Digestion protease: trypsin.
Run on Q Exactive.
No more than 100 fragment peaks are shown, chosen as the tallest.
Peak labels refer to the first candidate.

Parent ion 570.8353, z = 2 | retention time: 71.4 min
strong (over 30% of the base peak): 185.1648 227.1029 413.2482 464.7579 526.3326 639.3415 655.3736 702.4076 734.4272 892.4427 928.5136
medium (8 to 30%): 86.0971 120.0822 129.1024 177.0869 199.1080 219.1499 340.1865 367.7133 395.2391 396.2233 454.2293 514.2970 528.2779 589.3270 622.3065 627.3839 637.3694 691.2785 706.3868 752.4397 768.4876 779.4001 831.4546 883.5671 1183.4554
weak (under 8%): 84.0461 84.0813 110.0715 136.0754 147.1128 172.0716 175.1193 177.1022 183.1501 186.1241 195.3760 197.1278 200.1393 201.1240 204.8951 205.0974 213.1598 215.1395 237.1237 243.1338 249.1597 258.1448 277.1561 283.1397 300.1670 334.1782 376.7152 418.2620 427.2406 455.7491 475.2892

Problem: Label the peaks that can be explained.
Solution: {"177.0869": "y_2 +TG", "418.2620": "y_4 +KL", "475.2892": "y_5 +G", "589.3270": "y_6 +N", "702.4076": "y_7 +L", "831.4546": "y_8 +E", "928.5136": "y_9 +P", "464.7579": "y_9^2", "213.1598": "b_2 +VI", "455.7491": "y_9-H2O^2", "706.3868": "b_7-NH3", "185.1648": "a_2", "300.1670": "int NGK", "340.1865": "int IPE", "413.2482": "int LNGK", "454.2293": "int PELN", "639.3415": "int PELNGK", "84.0813": "imm(K-NH3)", "86.0971": "imm(L/I)"}

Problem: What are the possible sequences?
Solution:
* VIPELNGKLTG - confident, 99%

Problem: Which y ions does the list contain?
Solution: y2, y4, y5, y6, y7, y8 and y9.

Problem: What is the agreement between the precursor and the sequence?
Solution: Since the calculated m/z is 570.8348, the error works out to +0.9 ppm.

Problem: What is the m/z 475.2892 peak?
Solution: What appears at m/z 475.2892 is y_5, namely the last 5 residues (GKLTG), charge 1+.

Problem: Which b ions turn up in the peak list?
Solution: b2.